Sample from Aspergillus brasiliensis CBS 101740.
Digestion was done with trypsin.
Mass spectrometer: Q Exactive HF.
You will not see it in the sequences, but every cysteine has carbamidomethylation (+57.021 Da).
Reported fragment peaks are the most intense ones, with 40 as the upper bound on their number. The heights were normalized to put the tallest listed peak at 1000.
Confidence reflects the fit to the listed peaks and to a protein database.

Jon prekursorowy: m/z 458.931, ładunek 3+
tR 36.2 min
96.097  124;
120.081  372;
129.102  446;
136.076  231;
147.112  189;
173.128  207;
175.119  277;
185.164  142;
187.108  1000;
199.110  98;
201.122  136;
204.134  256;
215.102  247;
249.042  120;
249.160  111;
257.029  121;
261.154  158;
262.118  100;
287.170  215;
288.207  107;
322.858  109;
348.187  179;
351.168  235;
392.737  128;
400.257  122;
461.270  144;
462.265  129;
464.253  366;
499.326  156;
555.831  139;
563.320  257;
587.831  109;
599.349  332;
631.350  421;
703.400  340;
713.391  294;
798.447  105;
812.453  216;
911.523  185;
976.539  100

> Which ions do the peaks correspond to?
y1 +K = 147.112; y2 +G = 204.134; y3 +M(+15.99) = 351.168; y4 +L = 464.253; y5 +V = 563.320; y11++ = 587.831; y12++ +S = 631.350; b2 +LS = 201.122; b7 = 713.391; b8 +V = 812.453; b9 +V = 911.523; y1-H2O = 129.102; y2-NH3 = 187.108; y3-CH4SO = 287.170; y4-CH4SO = 400.257; y11-CH4SO++ = 555.831; y12-CH4SO++ = 599.349; a2 = 173.128

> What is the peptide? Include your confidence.
LSLRGEGVVLM(+15.99)GK (prob. 0.99)